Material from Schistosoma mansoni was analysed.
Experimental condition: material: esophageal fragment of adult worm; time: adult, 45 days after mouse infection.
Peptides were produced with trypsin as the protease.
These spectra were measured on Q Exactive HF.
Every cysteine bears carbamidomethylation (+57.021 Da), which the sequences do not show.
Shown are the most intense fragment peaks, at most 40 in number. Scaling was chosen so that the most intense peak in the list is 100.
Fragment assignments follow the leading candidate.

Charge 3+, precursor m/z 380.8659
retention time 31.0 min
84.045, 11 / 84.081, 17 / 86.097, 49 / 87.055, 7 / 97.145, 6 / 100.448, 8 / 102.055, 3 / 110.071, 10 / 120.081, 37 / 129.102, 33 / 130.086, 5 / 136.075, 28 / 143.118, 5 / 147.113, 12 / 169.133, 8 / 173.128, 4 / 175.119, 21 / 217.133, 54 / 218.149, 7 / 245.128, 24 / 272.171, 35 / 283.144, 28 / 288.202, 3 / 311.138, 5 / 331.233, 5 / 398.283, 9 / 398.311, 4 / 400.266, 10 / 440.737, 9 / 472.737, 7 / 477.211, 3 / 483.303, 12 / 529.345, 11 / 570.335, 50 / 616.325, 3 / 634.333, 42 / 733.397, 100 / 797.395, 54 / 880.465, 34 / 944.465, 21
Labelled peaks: 175.119 -> y1, 272.171 -> y2, 400.266 -> y3, 634.333 -> y5, 797.395 -> y6, 944.465 -> y7, 472.737 -> y7++, 483.303 -> y4-CH4SO, 570.335 -> y5-CH4SO, 616.325 -> y5-H2O, 733.397 -> y6-CH4SO, 880.465 -> y7-CH4SO, 440.737 -> y7-CH4SO++, 169.133 -> a2, 84.081 -> imm K-NH3, 120.081 -> imm F, 136.075 -> imm Y
Proposed sequence: VPFYSM(+15.99)KPR (99%)
Modified residues: oxidation on M6; Error: -3.4 ppm; Matched intensity: 61%; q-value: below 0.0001; Protein match: NADH dehydrogenase [ubiquinone] 1 beta subcomplex subunit 2, mitochondrial (A0A5K4FDZ4); Location: 28-36; Taxon: Schistosoma mansoni; Order not shown by the fragments: V1-P2, S5-M6